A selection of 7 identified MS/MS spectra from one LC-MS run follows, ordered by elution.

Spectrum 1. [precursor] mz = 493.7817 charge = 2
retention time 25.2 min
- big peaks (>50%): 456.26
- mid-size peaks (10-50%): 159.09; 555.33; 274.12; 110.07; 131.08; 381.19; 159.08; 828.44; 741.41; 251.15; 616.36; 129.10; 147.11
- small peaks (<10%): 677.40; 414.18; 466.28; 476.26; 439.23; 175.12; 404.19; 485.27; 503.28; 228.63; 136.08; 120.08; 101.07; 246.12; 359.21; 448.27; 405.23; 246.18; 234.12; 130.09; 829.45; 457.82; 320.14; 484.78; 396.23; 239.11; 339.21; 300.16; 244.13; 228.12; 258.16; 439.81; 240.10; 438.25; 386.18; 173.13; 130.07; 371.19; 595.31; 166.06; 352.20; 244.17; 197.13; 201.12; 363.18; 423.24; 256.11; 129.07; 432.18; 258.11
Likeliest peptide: QEILEQVK
ID confidence: 0.90
Could also be: none close
Precursor mass error: +4.5 ppm
Cleavages seen: 5 of 7
Residues the ladder does not order: Q1-E2, E5-Q6
Matched peaks: y5 at 616.36, y1-H2O at 129.10, y1 at 147.11, y4-H2O at 485.27, y4 at 503.28, a1 at 101.07, y2 at 246.18, y1-NH3 at 130.09, precursor-H2O++ at 484.78, b2-H2O at 240.10, b3 at 371.19, b5-H2O at 595.31, b2 at 258.11
Likely also present: SASWVPPSR (2+, m/z 493.76): b2 at 159.08, y1 at 175.12, y3 at 359.21, y4 at 456.26, y5 at 555.33, y6 at 741.41, y7 at 828.44

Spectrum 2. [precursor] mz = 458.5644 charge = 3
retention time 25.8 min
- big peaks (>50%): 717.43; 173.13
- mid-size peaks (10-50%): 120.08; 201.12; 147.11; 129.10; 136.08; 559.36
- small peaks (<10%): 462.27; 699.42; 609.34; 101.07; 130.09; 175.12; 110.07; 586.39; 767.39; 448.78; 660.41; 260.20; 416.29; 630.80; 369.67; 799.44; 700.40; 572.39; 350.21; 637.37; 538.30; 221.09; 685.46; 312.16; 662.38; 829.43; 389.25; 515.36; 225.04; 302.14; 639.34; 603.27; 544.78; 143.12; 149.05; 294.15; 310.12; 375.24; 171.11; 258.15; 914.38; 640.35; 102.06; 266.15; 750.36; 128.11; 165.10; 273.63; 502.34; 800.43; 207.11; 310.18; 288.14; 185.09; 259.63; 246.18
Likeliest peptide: IGDSAMHSLDTVK
ID confidence: 0.90
Could also be: none close
Precursor mass error: +4.1 ppm
Cleavages seen: 7 of 12
Residues the ladder does not order: S4-M6, S8-T11
Matched peaks: y1 at 147.11, y1-H2O at 129.10, y1-NH3 at 130.09, H immonium at 110.07, y12++ at 630.80, y7 at 799.44, y6 at 662.38, y10++ at 544.78, a2 at 143.12, b2 at 171.11, a3 at 258.15, y2 at 246.18

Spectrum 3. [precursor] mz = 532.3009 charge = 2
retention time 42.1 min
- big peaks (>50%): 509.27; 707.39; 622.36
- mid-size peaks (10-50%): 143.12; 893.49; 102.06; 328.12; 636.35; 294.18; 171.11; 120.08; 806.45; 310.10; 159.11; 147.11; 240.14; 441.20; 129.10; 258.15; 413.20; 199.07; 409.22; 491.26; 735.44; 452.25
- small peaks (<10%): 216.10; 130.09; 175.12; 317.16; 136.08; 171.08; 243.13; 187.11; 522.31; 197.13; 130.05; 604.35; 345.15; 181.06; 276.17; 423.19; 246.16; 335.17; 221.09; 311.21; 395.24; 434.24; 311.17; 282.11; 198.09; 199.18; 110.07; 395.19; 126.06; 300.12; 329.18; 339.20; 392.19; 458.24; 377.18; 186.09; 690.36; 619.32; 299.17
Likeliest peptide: GLSVANIYAR
ID confidence: 0.99
Could also be: none close
Precursor mass error: +4.7 ppm
Cleavages seen: 8 of 9
Residues the ladder does not order: G1-L2
Matched peaks: y6 at 707.39, a2 at 143.12, y8 at 893.49, y5 at 636.35, b2 at 171.11, y7 at 806.45, b3-H2O at 240.14, b3 at 258.15, y3 at 409.22, y1 at 175.12, Y immonium at 136.08, y4 at 522.31, y2 at 246.16, b4-H2O at 339.20, y3-NH3 at 392.19, y6-NH3 at 690.36, y5-NH3 at 619.32, int ANI at 299.17

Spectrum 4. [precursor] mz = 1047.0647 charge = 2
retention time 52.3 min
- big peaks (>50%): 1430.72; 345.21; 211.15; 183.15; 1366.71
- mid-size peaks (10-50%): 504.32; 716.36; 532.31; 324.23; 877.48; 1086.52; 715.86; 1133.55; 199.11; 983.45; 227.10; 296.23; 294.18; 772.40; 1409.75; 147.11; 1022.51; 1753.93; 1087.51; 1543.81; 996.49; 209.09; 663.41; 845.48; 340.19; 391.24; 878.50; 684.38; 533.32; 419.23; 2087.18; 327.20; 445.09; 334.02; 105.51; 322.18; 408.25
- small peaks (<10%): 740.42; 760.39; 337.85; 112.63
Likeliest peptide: EPIPIIPTVHYNM(ox)GGIPTK
ID confidence: 0.90
Could also be: none close
Precursor mass error: +5.8 ppm
Cleavages seen: 8 of 18
Residues the ladder does not order: E1-P2, P4-I5, P7-V9, Y11-I16, P17-T18
Matched peaks: y13 at 1430.72, y3 at 345.21, int PI at 211.15, int PI-CO at 183.15, y13-CH4SO at 1366.71, y13++ M+1 at 716.36, b5-H2O at 532.31, int IPI at 324.23, y16++ at 877.48, y13++ at 715.86, y10 at 1133.55, a2 at 199.11, b2 at 227.10, y14++ at 772.40, y1 at 147.11, y16 at 1753.93, y14 at 1543.81, y9 at 996.49, b2-H2O at 209.09, b6 at 663.41, b3 at 340.19, b4-H2O at 419.23, y3-H2O at 327.20, b3-H2O at 322.18

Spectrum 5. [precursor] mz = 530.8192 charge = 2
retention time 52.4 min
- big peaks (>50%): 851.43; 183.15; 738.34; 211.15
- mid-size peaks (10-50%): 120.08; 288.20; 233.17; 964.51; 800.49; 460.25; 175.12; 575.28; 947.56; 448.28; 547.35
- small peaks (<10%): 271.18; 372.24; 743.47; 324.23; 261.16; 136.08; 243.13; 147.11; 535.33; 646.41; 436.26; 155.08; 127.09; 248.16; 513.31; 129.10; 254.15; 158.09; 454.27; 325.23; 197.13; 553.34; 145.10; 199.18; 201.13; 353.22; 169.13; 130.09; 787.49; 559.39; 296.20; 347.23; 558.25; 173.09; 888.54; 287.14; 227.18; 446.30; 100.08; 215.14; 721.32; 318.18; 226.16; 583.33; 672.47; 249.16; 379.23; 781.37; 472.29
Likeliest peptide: ATTDIISLVK
ID confidence: 0.90
Could also be: none close
Precursor mass error: +5.9 ppm
Cleavages seen: 6 of 9
Residues the ladder does not order: A1-T2, S7-V9
Matched peaks: y1 at 147.11, y8-NH3++ at 436.26, b2-H2O at 155.08, y1-H2O at 129.10, a2 at 145.10, y1-NH3 at 130.09, y7 at 787.49, y5 at 559.39, b2 at 173.09, y8 at 888.54, y4 at 446.30, y6 at 672.47

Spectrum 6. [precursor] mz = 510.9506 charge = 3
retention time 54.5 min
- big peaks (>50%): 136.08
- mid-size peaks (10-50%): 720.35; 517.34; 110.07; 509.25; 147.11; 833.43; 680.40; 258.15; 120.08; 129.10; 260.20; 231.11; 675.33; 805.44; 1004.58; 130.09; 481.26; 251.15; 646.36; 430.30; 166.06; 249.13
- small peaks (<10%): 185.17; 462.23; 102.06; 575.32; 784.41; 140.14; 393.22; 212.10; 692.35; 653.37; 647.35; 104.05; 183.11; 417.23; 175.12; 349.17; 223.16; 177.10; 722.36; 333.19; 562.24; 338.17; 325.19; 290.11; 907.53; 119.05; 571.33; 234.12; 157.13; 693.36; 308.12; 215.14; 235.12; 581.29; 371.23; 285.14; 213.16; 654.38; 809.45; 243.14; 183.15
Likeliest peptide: EFIHPNLYSGLIK
ID confidence: 0.99
Could also be: none close
Precursor mass error: +3.8 ppm
Cleavages seen: 8 of 12
Residues the ladder does not order: E1-I3, N6-L7, G10-L11
Matched peaks: Y immonium at 136.08, b6-H2O at 720.35, y5 at 517.34, H immonium at 110.07, b4-H2O at 509.25, y1 at 147.11, b7-H2O at 833.43, y6 at 680.40, int SGL at 258.15, F immonium at 120.08, y1-H2O at 129.10, y2 at 260.20, y9 at 1004.58, y1-NH3 at 130.09, int IH at 251.15, y4 at 430.30, a2 at 249.13, a1 at 102.06, int PN at 212.10, b7-H2O++ at 417.23, int HPN at 349.17, int IH-CO at 223.16, int PNL at 325.19, int YSG-H2O at 290.11, y8 at 907.53, y10++ at 571.33, int YSG at 308.12, int HP at 235.12, int SGLI at 371.23
Likely also present: FHYNLPIALEASR (3+, m/z 510.94): y1 at 175.12, b2 at 285.14, y3 at 333.19, y4 at 462.23, b4 at 562.24, y5 at 575.32, y6 at 646.36, b5 at 675.33

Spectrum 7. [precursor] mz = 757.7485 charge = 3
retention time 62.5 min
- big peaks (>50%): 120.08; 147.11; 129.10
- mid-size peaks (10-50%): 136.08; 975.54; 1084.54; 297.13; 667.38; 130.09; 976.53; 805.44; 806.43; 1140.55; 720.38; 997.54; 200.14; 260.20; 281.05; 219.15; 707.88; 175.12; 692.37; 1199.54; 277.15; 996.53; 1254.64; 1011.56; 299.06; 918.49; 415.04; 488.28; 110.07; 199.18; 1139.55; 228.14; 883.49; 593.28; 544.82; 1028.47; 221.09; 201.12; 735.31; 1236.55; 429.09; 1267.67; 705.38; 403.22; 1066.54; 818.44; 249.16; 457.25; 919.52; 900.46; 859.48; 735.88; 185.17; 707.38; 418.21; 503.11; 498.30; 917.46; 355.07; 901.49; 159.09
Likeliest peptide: SRHPDVILGIVSNTDPIFYK
ID confidence: 0.90
Could also be: none close
Precursor mass error: +7.8 ppm
Cleavages seen: 8 of 19
Residues the ladder does not order: S1-D5, V6-I7, L8-G9, S12-D15, P16-I17, F18-Y19
Matched peaks: F immonium at 120.08, y1 at 147.11, y1-H2O at 129.10, Y immonium at 136.08, b9 at 975.54, y9 at 1084.54, y5 at 667.38, y1-NH3 at 130.09, b7 at 805.44, y4-NH3++ at 277.15, b9++ at 488.28, H immonium at 110.07, b5 at 593.28, b10++ at 544.82, b7++ at 403.22, y9-H2O at 1066.54, y3 at 457.25, b8-NH3 at 901.49

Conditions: The sample derives from Saccharomyces cerevisiae. The study screens AMPylated (and phosphorylated) proteins in yeast mitochondria from wild-type cells and cells lacking the SelO-family AMPylase Fmp40. Percoll-purified mitochondria from both strains were analysed label-free, alongside Trx3-myc pull-downs from both backgrounds. A role for Atp16 serine 29 modification in ATP synthase coupling was then tested with point mutants. Sample details: material: mitochondria; genotype: wild type; method: Orbitrap Exploris 480, DDA positive mode. Protein cleavage by trypsin. Tandem mass spectra were obtained by HCD.